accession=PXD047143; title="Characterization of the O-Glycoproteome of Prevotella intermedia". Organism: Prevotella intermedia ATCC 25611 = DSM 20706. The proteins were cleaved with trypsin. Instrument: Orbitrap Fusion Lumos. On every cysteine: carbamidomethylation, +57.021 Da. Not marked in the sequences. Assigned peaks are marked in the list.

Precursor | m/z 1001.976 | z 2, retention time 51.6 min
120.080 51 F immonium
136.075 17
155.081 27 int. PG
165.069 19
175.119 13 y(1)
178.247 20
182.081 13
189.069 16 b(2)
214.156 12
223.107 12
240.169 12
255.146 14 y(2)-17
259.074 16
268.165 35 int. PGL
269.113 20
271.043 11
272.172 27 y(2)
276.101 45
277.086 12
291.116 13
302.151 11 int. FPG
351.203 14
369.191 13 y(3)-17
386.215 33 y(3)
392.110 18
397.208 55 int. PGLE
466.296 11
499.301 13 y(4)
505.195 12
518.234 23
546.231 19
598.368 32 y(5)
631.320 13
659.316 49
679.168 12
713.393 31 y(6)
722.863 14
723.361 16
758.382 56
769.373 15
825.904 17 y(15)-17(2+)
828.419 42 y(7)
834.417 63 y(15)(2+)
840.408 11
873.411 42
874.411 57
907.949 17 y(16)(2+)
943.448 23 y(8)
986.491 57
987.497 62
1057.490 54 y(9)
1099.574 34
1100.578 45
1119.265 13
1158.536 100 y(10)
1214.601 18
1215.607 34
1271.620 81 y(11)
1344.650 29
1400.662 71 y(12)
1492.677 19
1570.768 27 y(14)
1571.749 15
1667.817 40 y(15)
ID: GMFPGLELTNDDDVINPR
Match probability: 99%
Formula: C86H135N23O30S; Calculated mass: 2001.9466 Da; Bonds covered: 15 of 17; Precursor neutral mass: 2001.937 Da; Stretches of unproven order: G1-M2, G5-L6